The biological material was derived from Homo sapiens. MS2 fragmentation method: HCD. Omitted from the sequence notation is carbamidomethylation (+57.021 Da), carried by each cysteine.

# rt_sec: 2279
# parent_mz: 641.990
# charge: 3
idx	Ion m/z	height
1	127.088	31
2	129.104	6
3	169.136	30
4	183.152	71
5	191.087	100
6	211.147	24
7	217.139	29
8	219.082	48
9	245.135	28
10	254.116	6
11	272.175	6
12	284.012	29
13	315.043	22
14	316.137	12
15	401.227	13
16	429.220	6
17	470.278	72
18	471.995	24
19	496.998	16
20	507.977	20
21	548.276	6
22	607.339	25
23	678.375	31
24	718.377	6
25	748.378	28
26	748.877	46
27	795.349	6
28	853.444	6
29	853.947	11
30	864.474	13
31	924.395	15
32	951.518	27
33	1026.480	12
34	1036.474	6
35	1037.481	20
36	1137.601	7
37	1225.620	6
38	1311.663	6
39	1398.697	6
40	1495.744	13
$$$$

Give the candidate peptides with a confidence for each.
M[+15.9949]APLPSSSWSSVAHPTPR
Certainty: 0.99
Other contenders: none in contention

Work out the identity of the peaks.
| m/z | ion |
|---|---|
| 272.18 | y2 +PR |
| 470.28 | y4 +PT |
| 607.34 | y5 +H |
| 678.38 | y6 +A |
| 864.47 | y8 +SV |
| 951.52 | y9 +S |
| 1137.60 | y10 +W |
| 1311.66 | y12 +SS |
| 1398.70 | y13 +S |
| 1495.74 | y14 +P |
| 748.38 | y14^2 |
| 853.44 | y16^2 +PL |
| 219.08 | b2 +M[+15.9949]A |
| 316.14 | b3 +P |
| 429.22 | b4 +L |
| 191.09 | a2 |
| 401.23 | a4 |
| 183.15 | int. PL-CO |
| 211.15 | int. PL |
| 748.88 | y14^2+i |
| 853.95 | y16^2+i |

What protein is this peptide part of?
Proto-oncogene c-Rel (REL, Q04864), residues 404 to 421.

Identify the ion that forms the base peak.
The m/z 191.087 peak is a2, meaning the first 2 residues (MA), charge 1+, minus CO.

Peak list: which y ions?
y2, y4, y5, y6, y8, y9, y10, y12, y13, y14 and y16.